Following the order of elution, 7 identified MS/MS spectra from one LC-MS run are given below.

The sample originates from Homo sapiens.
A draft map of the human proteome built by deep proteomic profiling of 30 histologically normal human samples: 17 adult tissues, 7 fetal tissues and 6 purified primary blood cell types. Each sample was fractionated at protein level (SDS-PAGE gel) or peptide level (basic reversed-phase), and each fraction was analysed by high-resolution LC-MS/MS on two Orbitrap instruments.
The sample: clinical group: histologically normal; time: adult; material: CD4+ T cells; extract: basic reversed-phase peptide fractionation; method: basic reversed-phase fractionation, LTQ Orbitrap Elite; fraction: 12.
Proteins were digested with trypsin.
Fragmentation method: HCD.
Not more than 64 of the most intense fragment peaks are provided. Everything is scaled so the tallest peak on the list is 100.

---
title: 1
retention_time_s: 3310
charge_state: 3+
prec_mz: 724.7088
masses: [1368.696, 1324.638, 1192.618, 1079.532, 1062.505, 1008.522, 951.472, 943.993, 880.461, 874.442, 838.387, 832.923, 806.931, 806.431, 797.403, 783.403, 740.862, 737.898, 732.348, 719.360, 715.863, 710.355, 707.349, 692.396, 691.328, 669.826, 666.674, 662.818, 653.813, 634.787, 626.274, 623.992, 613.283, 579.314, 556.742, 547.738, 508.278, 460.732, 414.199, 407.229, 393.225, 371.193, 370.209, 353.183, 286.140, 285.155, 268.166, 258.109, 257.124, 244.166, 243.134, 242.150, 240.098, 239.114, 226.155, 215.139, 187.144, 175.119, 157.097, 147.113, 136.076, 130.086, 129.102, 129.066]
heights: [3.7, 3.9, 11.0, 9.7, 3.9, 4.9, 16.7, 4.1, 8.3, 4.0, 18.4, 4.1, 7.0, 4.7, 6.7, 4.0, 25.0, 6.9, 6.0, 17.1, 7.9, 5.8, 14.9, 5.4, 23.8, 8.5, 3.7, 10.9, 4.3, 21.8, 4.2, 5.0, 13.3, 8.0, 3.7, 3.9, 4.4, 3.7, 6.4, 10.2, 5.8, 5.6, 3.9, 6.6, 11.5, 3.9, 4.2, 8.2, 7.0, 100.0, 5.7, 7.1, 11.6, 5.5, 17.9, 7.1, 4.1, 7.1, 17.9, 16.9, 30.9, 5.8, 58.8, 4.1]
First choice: (+43.01)-IEQFHSRPDDIVIATYPK, firm, 99%
PTMs: carbamylation on the N-terminus
Theoretical neutral mass: 2171.1011 Da
Error: +1.6 ppm
Share of listed intensity explained: 63%
Fragment ions: a1 (129.102); y1-NH3 (130.086); Imm-Y (136.076); y1 (147.113); b1 (157.097); y2-H2O (226.155); int. EQ-H2O (240.098); y2 (244.166); int. EQ (258.109); b2 (286.140); y3 (407.229); b3 (414.199); y4 (508.278); y5 (579.314); b10-NH3^2 (626.274); b10^2 (634.787); b11^2 (691.328); y6 (692.396); b12-NH3^2 (732.348); y13^2 (737.898); b12^2 (740.862); b13^2 (797.403); y14^2 (806.431); y14^2+i (806.931); b14^2 (832.923); b15-H2O^2 (874.442); y16^2 (943.993); y17^2 (1008.522)

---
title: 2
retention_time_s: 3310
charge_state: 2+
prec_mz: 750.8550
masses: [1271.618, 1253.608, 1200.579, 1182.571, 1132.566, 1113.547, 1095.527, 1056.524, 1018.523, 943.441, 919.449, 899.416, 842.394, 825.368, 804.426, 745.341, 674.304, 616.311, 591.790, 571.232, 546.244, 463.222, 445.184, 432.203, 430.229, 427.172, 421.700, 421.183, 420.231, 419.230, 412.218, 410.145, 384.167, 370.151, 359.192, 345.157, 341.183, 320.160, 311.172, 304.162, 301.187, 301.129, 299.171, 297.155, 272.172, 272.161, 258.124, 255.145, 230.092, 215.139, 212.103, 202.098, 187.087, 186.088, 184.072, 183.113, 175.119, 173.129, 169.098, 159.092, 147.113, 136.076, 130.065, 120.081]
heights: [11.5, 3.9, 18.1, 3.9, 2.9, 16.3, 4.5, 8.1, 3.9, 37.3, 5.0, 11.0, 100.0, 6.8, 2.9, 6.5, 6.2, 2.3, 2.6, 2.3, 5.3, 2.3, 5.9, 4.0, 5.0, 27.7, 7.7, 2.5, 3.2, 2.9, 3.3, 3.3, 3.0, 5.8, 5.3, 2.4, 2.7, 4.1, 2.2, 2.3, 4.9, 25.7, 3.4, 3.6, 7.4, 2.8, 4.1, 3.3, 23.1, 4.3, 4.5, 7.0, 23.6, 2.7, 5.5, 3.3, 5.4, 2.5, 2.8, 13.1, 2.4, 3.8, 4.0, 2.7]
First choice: (+43.01)-WASGLTPAQNC(+57.02)PR, firm, 99%
PTMs: carbamylation on the N-terminus and carbamidomethylation on C11
Theoretical neutral mass: 1499.6939 Da
Error: +1.0 ppm
Share of listed intensity explained: 75%
Fragment ions: Imm-W (159.092); int. PA (169.098); y1 (175.119); a1 (202.098); int. LT (215.139); b1 (230.092); y2-NH3 (255.145); int. GLT (272.161); y2 (272.172); int. PAQ (297.155); b2 (301.129); int. SGLT (359.192); b3-H2O (370.151); y7^2 (421.700); b4-H2O (427.172); y3 (432.203); b4 (445.184); y8-H2O^2 (463.222); y4 (546.244); int. PAQNC(+57.02) (571.232); y11-H2O^2 (591.790); y5 (674.304); y6 (745.341); y7-NH3 (825.368); y7 (842.394); y8 (943.441); y9 (1056.524); y10-H2O (1095.527); y10 (1113.547); y11-H2O (1182.571); y11 (1200.579); y12-H2O (1253.608); y12 (1271.618)

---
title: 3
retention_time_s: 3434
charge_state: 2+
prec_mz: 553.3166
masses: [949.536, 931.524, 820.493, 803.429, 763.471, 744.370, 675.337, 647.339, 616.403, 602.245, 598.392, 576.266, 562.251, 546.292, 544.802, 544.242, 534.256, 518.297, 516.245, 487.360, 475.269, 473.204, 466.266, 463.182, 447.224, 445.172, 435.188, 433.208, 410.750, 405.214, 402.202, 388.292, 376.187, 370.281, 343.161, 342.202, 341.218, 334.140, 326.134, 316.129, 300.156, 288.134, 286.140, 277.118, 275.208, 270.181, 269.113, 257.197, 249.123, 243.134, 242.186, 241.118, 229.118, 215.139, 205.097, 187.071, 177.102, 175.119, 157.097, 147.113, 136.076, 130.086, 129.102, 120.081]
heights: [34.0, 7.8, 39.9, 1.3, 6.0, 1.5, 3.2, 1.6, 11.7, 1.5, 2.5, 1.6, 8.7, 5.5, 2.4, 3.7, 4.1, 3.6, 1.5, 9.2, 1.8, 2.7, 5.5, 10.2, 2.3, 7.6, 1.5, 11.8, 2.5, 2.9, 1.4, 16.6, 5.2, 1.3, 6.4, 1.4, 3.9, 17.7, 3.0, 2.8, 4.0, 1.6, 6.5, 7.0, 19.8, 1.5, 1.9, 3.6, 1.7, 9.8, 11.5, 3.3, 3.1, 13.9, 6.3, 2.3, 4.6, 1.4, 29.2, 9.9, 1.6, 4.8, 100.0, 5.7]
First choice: (+43.01)-IEGFEVLKK, firm, 99%
PTMs: carbamylation on the N-terminus
Theoretical neutral mass: 1104.6179 Da
Error: +0.7 ppm
Share of listed intensity explained: 80%
Fragment ions: Imm-F (120.081); a1 (129.102); y1-NH3 (130.086); y1 (147.113); b1 (157.097); int. GF-CO (177.102); int. EG (187.071); int. GF (205.097); int. EV (229.118); int. LK (242.186); int. FE-CO (249.123); y2-H2O (257.197); y2 (275.208); int. FE (277.118); b2 (286.140); int. EGF-H2O (316.129); int. EGF (334.140); int. EVL (342.202); b3 (343.161); y3-H2O (370.281); int. FEV (376.187); y3 (388.292); y7^2 (410.750); int. GFEV (433.208); int. EGFE (463.182); y8-H2O^2 (466.266); y8^2 (475.269); y4 (487.360); precursor-NH3^2 (544.802); y5-H2O (598.392); y5 (616.403); y6 (763.471); y7 (820.493); y8-H2O (931.524); y8 (949.536)

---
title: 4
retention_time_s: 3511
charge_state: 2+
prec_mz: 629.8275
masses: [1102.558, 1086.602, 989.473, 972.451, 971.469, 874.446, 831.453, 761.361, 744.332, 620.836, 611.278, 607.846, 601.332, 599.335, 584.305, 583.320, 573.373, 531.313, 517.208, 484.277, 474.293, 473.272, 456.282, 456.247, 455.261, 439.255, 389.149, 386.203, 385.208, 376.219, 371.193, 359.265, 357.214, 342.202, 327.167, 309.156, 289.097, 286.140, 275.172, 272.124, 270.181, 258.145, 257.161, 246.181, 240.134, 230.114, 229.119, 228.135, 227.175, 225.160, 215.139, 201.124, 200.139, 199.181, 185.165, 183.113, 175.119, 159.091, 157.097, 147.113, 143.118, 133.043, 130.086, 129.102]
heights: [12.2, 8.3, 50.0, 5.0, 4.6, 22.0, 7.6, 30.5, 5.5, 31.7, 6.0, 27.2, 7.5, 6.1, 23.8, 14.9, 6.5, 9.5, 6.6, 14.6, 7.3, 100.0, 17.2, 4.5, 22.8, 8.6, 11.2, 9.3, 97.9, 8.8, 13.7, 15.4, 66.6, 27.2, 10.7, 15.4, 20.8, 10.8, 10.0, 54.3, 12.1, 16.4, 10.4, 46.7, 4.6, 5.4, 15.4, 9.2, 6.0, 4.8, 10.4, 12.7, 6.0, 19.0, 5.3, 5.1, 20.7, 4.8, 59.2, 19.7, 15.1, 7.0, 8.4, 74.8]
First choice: (+43.01)-LIDLC(+57.02)QPTQK, firm, 99%
PTMs: carbamylation on the N-terminus and carbamidomethylation on C5
Theoretical neutral mass: 1257.6387 Da
Error: +1.4 ppm
Share of listed intensity explained: 67%
Fragment ions: a1 (129.102); y1-NH3 (130.086); Imm-C(cam) (133.043); y1 (147.113); b1 (157.097); int. ID-CO (201.124); int. ID (229.119); int. TQ (230.114); y2-H2O (257.161); y2-NH3 (258.145); b2 (270.181); y2 (275.172); int. C(+57.02)Q (289.097); int. QPT-H2O (309.156); int. QPT (327.167); int. IDL (342.202); a3 (357.214); y3 (376.219); b3 (385.208); int. DLC(+57.02) (389.149); y4-H2O (455.261); y4-NH3 (456.247); y4 (473.272); int. DLC(+57.02)Q (517.208); y5-H2O (583.320); y5-NH3 (584.305); y5 (601.332); y6-NH3 (744.332); y6 (761.361); y7 (874.446); y8-H2O (971.469); y8-NH3 (972.451); y8 (989.473); y9 (1102.558)

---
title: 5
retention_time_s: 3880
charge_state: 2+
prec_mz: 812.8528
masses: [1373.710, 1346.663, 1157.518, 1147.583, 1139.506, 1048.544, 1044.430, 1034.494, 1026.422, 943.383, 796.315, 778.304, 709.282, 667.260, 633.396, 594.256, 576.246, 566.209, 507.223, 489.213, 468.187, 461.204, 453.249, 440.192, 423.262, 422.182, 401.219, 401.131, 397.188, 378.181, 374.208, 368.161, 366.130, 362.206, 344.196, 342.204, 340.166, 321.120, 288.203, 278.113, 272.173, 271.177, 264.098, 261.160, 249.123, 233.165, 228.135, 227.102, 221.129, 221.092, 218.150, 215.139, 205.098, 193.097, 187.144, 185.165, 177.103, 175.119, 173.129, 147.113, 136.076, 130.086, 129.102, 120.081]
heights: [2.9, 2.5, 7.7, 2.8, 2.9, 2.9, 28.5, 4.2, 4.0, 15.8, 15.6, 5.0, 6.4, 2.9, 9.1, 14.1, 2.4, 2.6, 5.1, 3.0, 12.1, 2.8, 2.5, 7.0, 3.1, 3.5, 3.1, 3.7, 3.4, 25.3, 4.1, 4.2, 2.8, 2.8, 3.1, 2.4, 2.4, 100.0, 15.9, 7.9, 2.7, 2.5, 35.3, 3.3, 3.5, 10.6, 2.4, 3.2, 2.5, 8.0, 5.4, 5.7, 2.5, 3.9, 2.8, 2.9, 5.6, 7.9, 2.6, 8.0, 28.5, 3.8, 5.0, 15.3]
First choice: (+43.01)-GYGFITFSDSEC(+57.02)AK, firm, 99%
PTMs: carbamylation on the N-terminus and carbamidomethylation on C12
Theoretical neutral mass: 1623.6875 Da
Error: +2.2 ppm
Share of listed intensity explained: 79%
Fragment ions: Imm-F (120.081); y1-H2O (129.102); y1-NH3 (130.086); Imm-Y (136.076); y1 (147.113); int. GF-CO (177.103); int. IT-CO (187.144); int. YG-CO (193.097); int. GF (205.098); int. IT (215.139); y2 (218.150); int. YG (221.092); int. TF-CO (221.129); int. FI-CO (233.165); int. TF (249.123); int. FI (261.160); b2 (264.098); b3 (321.120); int. FIT-H2O (344.196); int. FIT (362.206); int. YGF (368.161); y3 (378.181); a4 (440.192); b4 (468.187); y4-H2O (489.213); y4 (507.223); y5-H2O (576.246); y5 (594.256); y6 (709.282); y7-H2O (778.304); y7 (796.315); y8 (943.383); y9-H2O (1026.422); y9 (1044.430); y10-H2O (1139.506); y10 (1157.518)

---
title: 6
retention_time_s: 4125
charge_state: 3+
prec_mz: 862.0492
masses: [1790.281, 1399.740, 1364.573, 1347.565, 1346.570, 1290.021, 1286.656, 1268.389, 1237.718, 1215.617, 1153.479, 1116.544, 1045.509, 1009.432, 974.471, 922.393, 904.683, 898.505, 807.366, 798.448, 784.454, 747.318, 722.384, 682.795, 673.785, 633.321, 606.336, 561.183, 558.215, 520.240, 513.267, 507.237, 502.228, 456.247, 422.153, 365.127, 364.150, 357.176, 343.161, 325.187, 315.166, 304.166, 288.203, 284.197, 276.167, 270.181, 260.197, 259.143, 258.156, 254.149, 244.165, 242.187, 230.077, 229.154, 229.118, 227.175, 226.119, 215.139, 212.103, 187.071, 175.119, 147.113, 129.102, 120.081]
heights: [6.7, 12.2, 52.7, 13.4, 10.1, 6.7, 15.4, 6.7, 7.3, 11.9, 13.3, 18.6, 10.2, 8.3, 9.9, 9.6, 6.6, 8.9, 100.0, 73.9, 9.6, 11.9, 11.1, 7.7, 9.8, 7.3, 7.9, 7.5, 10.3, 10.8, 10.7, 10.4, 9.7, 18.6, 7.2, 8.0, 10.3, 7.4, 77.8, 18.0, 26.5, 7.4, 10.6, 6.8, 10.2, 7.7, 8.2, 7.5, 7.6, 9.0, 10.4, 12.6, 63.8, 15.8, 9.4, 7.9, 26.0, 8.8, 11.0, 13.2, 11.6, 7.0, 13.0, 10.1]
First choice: (+43.01)-GELLGC(+57.02)FGLTEPNSGSDPSSMETR, firm, 99%
PTMs: carbamylation on the N-terminus and carbamidomethylation on C6
Theoretical neutral mass: 2583.1217 Da
Error: +1.6 ppm
Share of listed intensity explained: 54%
Fragment ions: Imm-F (120.081); y1 (175.119); int. PN (212.103); int. LT (215.139); int. LL (227.175); b2 (230.077); y2-H2O (258.156); y2-NH3 (259.143); y2 (276.167); int. LLG (284.197); a3 (315.166); b3 (343.161); int. GC(+57.02)F (365.127); b4 (456.247); b5 (513.267); int. PNSGSD (558.215); y13-H2O^2 (673.785); y13^2 (682.795); y14^2 (747.318); y7 (807.366); y8 (922.393); y9 (1009.432); y11 (1153.479); y13-H2O (1346.570); y13-H2O+i (1347.565); y13 (1364.573)

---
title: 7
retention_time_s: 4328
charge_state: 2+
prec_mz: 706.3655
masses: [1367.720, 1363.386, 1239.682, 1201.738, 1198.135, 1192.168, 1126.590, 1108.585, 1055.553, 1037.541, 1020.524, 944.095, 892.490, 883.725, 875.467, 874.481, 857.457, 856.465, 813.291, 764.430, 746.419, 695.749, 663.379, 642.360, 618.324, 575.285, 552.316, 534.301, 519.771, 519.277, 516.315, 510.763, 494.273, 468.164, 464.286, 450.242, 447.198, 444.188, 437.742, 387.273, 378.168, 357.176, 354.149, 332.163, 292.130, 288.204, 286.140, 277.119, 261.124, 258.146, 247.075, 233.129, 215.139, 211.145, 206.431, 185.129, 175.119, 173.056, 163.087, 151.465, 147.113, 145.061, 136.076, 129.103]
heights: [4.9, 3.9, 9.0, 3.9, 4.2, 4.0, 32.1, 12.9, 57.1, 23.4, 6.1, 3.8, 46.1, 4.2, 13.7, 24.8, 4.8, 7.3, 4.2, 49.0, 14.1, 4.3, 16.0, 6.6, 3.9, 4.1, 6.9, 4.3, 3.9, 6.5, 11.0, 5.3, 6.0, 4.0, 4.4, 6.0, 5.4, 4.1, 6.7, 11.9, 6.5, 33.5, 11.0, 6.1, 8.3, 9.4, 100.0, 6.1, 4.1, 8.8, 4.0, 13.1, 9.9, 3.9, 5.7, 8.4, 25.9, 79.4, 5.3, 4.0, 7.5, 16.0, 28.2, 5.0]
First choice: (+43.01)-ELAYQTFEVLR, firm, 99%
PTMs: carbamylation on the N-terminus
Theoretical neutral mass: 1410.7143 Da
Error: +1.5 ppm
Share of listed intensity explained: 77%
Fragment ions: Imm-Y (136.076); a1 (145.061); b1 (173.056); y1 (175.119); int. LA (185.129); a2 (258.146); int. FE (277.119); b2 (286.140); y2 (288.204); int. YQ (292.130); b3 (357.176); int. TFE (378.168); y3 (387.273); y7-H2O^2 (437.742); y4 (516.315); y8-H2O^2 (519.277); y8-NH3^2 (519.771); y5 (663.379); y6-H2O (746.419); y6 (764.430); y7-H2O (874.481); y7-NH3 (875.467); y7 (892.490); y8-H2O (1037.541); y8 (1055.553); y9-H2O (1108.585); y9 (1126.590); y10 (1239.682)